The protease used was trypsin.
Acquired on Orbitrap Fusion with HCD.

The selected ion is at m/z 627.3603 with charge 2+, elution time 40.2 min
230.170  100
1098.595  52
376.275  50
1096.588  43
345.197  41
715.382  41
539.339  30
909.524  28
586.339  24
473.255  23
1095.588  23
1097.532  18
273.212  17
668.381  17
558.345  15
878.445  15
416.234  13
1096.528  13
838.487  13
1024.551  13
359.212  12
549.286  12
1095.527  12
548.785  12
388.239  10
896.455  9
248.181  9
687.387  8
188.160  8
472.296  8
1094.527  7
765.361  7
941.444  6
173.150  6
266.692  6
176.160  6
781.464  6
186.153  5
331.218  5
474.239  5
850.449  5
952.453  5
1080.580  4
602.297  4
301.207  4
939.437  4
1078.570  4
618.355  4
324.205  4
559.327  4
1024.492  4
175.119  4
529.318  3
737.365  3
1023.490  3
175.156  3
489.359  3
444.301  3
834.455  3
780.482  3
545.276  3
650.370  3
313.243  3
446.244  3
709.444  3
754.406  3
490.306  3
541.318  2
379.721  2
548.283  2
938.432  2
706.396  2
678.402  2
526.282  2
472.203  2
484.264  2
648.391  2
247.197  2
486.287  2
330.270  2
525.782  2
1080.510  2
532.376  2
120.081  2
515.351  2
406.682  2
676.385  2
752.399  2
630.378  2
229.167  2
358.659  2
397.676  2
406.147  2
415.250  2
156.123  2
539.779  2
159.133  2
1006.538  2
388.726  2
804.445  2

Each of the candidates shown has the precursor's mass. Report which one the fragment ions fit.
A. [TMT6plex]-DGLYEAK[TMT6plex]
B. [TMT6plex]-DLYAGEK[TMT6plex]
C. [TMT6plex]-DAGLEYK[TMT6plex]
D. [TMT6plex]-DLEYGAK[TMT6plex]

Answer: C

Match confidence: 0.99
What each peak is:
230.17 → tag ion
345.20 → b1
376.28 → y1
388.24 → a2
416.23 → b2
473.26 → b3
539.34 → y2
558.35 → a4
586.34 → b4
618.36 → parent-H2O 2+
650.37 → y3-H2O
668.38 → y3
687.39 → a5
715.38 → b5
781.46 → y4
838.49 → y5
850.45 → a6
878.45 → b6
909.52 → y6